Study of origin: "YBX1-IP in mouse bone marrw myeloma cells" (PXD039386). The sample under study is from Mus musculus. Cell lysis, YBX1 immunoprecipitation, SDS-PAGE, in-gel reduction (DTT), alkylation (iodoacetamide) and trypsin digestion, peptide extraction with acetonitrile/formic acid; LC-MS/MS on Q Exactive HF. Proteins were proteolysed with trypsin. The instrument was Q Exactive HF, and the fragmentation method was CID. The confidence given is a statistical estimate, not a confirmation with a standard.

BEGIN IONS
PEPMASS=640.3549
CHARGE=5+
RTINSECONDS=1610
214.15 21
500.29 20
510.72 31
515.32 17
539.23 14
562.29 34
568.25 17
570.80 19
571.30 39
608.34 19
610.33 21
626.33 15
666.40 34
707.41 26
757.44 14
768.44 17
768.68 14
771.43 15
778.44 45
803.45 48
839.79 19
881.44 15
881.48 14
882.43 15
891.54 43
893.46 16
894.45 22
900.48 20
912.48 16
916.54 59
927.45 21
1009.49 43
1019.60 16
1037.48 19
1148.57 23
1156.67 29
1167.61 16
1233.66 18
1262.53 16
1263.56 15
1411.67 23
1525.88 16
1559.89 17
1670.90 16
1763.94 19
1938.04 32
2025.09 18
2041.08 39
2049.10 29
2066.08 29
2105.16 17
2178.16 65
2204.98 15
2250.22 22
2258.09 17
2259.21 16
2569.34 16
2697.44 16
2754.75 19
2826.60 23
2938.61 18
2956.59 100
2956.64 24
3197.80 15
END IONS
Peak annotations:
608.34  y5
707.41  y6 +V
778.44  y7 +A
891.54  y8 +L
1019.60  y9 +Q
1156.67  y10 +H
1670.90  y14
900.48  y15++ +E
2041.08  y17 +LQ
2938.61  b25
2025.09  b17-NH3
Top hit: ALEVIRPAH(cam)ILQEKEEQHQLAVNAYLK 20% / ALE(cam)VIRPAHILQEKEEQHQLAVNAYLK 5%